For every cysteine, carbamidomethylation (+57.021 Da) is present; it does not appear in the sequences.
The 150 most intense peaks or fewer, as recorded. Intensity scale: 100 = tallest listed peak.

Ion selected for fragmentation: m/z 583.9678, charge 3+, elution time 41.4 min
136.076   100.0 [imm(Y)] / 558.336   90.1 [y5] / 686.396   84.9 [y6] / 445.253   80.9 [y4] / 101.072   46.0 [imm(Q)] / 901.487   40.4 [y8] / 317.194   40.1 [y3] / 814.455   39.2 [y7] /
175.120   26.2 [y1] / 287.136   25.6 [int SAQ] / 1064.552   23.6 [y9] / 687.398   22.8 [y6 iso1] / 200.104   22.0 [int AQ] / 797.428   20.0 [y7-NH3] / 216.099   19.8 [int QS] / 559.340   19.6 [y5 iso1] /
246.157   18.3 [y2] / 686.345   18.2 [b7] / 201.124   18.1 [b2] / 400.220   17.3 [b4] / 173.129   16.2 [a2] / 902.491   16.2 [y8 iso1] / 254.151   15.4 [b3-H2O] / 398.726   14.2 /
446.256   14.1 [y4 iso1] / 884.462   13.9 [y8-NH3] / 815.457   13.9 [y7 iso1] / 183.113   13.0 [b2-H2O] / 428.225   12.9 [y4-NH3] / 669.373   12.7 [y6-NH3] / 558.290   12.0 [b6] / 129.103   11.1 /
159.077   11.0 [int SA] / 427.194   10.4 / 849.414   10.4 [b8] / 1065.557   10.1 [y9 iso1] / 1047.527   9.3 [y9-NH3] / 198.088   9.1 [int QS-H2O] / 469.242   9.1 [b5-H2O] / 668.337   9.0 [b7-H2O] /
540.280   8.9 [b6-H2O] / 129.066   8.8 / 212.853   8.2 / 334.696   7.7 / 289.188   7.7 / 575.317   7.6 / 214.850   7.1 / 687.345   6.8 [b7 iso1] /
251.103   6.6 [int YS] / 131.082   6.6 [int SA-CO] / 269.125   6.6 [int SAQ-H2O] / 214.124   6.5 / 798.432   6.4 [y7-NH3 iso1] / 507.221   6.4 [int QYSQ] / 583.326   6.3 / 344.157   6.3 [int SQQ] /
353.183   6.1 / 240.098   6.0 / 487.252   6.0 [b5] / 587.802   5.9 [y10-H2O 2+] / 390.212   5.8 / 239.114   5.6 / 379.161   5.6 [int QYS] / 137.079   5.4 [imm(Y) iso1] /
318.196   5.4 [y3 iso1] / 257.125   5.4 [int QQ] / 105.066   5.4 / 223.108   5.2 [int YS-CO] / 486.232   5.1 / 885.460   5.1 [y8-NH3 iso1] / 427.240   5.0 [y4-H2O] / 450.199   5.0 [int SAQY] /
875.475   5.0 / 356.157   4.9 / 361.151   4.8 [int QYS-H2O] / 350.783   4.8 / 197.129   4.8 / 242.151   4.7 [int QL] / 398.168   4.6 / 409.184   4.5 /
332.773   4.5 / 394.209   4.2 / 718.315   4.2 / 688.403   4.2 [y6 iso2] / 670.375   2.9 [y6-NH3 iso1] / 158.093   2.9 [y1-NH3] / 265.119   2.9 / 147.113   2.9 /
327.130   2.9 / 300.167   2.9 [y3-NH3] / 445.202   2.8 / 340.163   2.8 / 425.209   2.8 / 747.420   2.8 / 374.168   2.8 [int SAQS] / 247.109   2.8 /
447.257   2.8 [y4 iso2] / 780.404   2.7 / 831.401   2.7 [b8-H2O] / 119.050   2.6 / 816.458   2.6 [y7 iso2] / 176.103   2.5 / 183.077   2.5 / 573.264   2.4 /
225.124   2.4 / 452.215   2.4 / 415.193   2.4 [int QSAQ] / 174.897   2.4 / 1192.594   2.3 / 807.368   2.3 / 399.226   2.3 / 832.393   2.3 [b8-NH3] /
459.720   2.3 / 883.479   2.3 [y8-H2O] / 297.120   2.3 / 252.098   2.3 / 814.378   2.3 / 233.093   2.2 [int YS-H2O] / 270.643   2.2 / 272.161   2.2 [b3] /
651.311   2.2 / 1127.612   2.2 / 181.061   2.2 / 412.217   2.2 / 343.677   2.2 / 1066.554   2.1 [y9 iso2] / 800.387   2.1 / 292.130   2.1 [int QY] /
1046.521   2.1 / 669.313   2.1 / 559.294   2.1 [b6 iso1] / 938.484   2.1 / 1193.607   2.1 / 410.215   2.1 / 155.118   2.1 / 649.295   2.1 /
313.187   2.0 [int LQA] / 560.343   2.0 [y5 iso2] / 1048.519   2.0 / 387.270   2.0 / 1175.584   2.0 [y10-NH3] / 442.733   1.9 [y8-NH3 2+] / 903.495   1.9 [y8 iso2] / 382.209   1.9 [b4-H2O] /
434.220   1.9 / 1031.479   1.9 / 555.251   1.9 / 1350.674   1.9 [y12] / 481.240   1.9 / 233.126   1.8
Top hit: LSAQSAQYSQQLQAAR
Conf.: 99%
Elemental formula: C73H120N24O26
Theoretical neutral mass: 1748.8806 Da
Error: +0.6 ppm
Matched intensity: 81%
Organism: Homo sapiens
Precursor neutral mass: 1748.882 Da
Stretches of unproven order: L1-S2

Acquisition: Biological source: Homo sapiens. Sample conditions: material: bladder tissue; method: LC-MS/MS, Q Exactive HF. Protease used: trypsin. Peptides were fragmented with HCD.